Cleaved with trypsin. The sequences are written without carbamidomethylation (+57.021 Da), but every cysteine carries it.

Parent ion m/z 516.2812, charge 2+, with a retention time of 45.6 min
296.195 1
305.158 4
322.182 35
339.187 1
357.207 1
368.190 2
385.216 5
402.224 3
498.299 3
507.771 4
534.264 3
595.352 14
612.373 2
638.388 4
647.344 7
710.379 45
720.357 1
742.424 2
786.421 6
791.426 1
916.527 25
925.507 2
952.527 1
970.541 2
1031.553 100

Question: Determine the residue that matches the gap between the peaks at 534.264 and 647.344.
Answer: The observed gap, 113.080, agrees with the residue mass of leucine or isoleucine (L/I), 113.084.

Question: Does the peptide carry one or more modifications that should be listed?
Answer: Nope.

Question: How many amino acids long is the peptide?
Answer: Its length is 8 residues.

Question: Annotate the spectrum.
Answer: [(322.182, "y2 +FR"), (534.264, "y4 +PD"), (647.344, "y5 +L"), (402.224, "y6++ +R"), (916.527, "y7 +L"), (385.216, "b3 +DLR"), (498.299, "b4 +L"), (595.352, "b5 +P"), (710.379, "b6 +D"), (305.158, "y2-NH3"), (786.421, "y6-NH3"), (368.190, "b3-NH3"), (507.771, "prec-NH3++"), (1031.553, "prec")]

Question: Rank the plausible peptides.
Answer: DLRLPDFR (confidence 99%)

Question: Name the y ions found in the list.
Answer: y2, y4, y5, y6 and y7.

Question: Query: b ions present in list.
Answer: b3, b4, b5 and b6.